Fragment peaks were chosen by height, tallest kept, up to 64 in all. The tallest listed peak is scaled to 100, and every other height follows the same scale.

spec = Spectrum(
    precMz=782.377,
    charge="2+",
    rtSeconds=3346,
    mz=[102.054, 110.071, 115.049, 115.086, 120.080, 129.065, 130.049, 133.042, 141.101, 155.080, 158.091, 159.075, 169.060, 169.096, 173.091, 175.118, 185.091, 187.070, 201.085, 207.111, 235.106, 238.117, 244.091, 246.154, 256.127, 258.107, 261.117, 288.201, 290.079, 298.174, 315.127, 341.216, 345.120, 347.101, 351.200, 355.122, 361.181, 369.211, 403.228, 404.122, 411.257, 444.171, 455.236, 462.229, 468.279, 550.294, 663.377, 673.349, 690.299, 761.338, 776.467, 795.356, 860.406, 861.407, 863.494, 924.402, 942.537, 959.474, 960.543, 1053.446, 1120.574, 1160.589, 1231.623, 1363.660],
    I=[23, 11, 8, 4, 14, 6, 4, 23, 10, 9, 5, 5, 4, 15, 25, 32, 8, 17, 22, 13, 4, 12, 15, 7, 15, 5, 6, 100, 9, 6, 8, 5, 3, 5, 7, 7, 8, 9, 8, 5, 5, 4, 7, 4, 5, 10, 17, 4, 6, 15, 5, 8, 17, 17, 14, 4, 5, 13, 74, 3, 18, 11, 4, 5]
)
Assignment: AEGGQ(deam)C(cam)PSLLFDLR (almost certain, 99%)
Modified residues: deamidation on Q5 and carbamidomethylation on C6
Intensity explained: 66%
Cleavages seen: 12 of 13
Protein: Integrin alpha-IIb (ITGA2B, P08514)
Precursor neutral mass: 1562.739 Da
Residues whose order the peaks leave open: A1-E2
Fragment matches: 102.054 -> immonium E, 115.049 -> internal GG, 120.080 -> immonium F, 133.042 -> immonium C(cam), 158.091 -> y1-17, 159.075 -> internal EG-28, 169.060 -> internal EG-18, 173.091 -> a2, 175.118 -> y1, 185.091 -> internal PS, 187.070 -> internal EG, 201.085 -> b2, 244.091 -> internal EGG, 258.107 -> b3, 288.201 -> y2, 290.079 -> internal Q(deam)C(cam), 298.174 -> internal PSL, 315.127 -> b4, 345.120 -> internal C(cam)PS, 347.101 -> internal GQ(deam)C(cam), 403.228 -> y3, 404.122 -> internal GGQ(deam)C(cam), 411.257 -> internal PSLL, 444.171 -> b5, 550.294 -> y4, 663.377 -> y5, 673.349 -> internal PSLLFD, 776.467 -> y6, 863.494 -> y7, 942.537 -> y8-18, 960.543 -> y8, 1120.574 -> y9, 1363.660 -> y12
Probably co-isolated: SFPASLVVAAEEGER [z=2] - 235.106 -> b2, 361.181 -> y3, 690.299 -> y6, 761.338 -> y7, 860.406 -> y8, 959.474 -> y9

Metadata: Sampled organism(s): Homo sapiens. The enzyme used for digestion was trypsin. Fragmented using HCD.